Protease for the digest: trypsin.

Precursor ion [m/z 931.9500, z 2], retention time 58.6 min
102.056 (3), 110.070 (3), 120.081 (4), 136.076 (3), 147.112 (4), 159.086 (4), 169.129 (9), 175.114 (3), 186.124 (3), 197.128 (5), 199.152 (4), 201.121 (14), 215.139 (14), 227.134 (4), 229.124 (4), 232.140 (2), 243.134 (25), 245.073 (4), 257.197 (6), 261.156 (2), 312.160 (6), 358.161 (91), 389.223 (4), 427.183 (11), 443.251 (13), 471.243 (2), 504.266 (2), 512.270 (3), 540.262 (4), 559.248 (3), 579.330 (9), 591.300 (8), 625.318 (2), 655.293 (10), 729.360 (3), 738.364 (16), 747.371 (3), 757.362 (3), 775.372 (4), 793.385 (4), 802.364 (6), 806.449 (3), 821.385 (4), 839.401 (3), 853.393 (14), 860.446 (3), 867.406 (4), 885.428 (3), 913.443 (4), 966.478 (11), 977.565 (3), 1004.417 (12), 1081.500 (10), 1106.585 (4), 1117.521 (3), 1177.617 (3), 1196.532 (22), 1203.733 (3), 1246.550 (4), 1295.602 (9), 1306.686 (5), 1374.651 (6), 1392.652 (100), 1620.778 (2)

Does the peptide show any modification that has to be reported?
No, none.

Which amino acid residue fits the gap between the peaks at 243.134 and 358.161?
The residue matching the gap of 115.027 is aspartate (D), residue mass 115.027.

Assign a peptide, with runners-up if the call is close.
IEDIPVDDIDFSDLEK, probability 99%

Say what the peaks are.
147.112 is y1 | 504.266 is y4 | 591.300 is y5 | 738.364 is y6 | 853.393 is y7 | 966.478 is y8 | 1081.500 is y9 | 1196.532 is y10 | 1295.602 is y11 | 1392.652 is y12 | 1620.778 is y14 | 243.134 is b2 | 358.161 is b3 | 471.243 is b4 | 1374.651 is y12-H2O | 215.139 is a2 | 443.251 is a4 | 197.128 is internal PV | 427.183 is internal PVDD | 655.293 is internal PVDDID | 102.056 is imm E | 120.081 is imm F

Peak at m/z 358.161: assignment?
Ion: b3. m/z: 358.161. Corresponds to the first 3 residues (IED), charge 1+.

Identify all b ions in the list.
b2, b3 and b4.

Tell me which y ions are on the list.
y1, y4, y5, y6, y7, y8, y9, y10, y11, y12 and y14.